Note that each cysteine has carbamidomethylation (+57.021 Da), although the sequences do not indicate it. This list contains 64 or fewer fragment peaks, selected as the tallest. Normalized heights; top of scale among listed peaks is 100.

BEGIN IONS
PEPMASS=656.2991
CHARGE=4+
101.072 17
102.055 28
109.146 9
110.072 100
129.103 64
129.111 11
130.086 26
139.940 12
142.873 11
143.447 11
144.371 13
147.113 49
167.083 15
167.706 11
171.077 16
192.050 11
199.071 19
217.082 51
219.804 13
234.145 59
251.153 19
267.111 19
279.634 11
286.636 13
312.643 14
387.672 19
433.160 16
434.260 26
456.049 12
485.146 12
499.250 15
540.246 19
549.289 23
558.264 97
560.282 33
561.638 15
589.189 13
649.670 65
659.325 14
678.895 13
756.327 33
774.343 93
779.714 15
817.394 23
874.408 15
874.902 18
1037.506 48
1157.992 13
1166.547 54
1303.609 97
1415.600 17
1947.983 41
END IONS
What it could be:
1. QRGSETDTDSEIHESASDKDSLSK | probable, 90%
Mods: none; Elemental formula: C103H168N32O48; Precursor mass error: -0.6 ppm; Share of listed intensity explained: 68%; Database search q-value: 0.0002; Measured neutral mass: 2621.167 Da; Order not fixed by the main ion series: Q1-E5, T6-D7, D9-I12, S15-K19, S21-L22
What each peak is: {"101.07": "a1", "102.06": "immonium E", "110.07": "immonium H", "129.10": "y1-18", "130.09": "y1-17", "147.11": "y1", "199.07": "internal SE-18", "217.08": "internal SE", "234.15": "y2", "267.11": "internal HE", "279.63": "b5^2+", "387.67": "b7^2+", "433.16": "internal SETD", "434.26": "y4", "540.25": "b5-18", "549.29": "y5", "558.26": "b5", "756.33": "b7-18", "774.34": "b7", "874.41": "y16^2+", "874.90": "y16^2+ isotope", "1037.51": "y10", "1166.55": "y11", "1303.61": "y12"}

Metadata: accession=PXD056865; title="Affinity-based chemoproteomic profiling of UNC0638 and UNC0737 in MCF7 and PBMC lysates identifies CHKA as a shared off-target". The sample is from Homo sapiens. Recorded for this sample: strain: MCF7; material: whole cell lysate; extract: affinity pull-down on immobilised UNC0965 (biotinylated UNC0638). The proteins underwent trypsin digestion. Instrument: Q Exactive. Processing: isotope clusters collapsed and converted to charge 1; other peaks left as measured.